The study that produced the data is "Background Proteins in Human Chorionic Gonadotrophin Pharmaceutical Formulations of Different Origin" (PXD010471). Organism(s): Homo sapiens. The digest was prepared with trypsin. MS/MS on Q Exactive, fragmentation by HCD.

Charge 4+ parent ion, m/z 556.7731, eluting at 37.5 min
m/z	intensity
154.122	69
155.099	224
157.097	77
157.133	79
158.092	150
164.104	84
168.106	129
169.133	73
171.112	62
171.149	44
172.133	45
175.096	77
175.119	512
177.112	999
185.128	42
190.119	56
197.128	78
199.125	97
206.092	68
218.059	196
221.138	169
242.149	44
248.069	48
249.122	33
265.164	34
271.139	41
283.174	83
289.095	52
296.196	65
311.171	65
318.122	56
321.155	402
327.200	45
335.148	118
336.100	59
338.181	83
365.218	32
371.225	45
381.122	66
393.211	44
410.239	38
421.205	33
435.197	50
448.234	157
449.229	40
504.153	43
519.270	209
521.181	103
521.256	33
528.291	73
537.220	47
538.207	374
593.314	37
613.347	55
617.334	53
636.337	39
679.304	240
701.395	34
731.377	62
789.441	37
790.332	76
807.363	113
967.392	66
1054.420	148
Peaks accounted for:
m/z 175.119: y1 +R
m/z 335.148: y2 +C(+57.02)
m/z 448.234: y3 +L
m/z 519.270: y4 +A
m/z 679.304: y5 +C(+57.02)
m/z 807.363: y6 +Q
m/z 967.392: y7 +C(+57.02)
m/z 1054.420: y8 +S
m/z 157.097: b2 +GV
m/z 271.139: b3 +N
m/z 158.092: y1-NH3
m/z 318.122: y2-NH3
m/z 790.332: y6-NH3
m/z 636.337: b7-NH3
m/z 242.149: internal AVA
m/z 296.196: internal PVV
m/z 311.171: internal VNP
m/z 371.225: internal VALS
m/z 410.239: internal VNPV
m/z 421.205: internal VSYA
Peptide: GVNPVVSYAVALSC(+57.02)QC(+57.02)ALC(+57.02)R
Match confidence: almost certain, 99%
Calculated mass: 2223.0599 Da
Mass error: +1.5 ppm
Matched intensity: 33%
Cleavages seen: 10 of 19
Order not shown by the fragments: G1-V2, P4-L12